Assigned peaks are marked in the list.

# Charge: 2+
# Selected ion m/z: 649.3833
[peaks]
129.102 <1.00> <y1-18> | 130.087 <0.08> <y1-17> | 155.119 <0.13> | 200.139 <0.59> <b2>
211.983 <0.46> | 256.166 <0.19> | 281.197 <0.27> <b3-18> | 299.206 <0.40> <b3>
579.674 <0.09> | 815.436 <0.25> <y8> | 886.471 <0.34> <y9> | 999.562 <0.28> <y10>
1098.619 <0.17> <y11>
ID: AKVIAGAANNQLK
Estimated probability: 0.90
Calculated monoisotopic mass: 1296.7514 Da; Mass error: +0.5 ppm; Intensity explained: 80%; Cleavages seen: 4 of 12; From protein: Leucine dehydrogenase (yqiT, P54531); Residues: 253-265; Protein's organism: Bacillus subtilis; Precursor neutral mass: 1296.752 Da; Order not shown by the fragments: A1-K2, G6-K13

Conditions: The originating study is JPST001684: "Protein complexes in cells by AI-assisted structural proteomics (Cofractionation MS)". Sample species: Bacillus subtilis subsp. subtilis str. 168. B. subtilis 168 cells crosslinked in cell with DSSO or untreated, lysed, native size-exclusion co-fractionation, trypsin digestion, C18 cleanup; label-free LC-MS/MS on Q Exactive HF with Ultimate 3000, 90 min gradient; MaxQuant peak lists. The sample: strain: 168. Digestion of the proteins employed trypsin.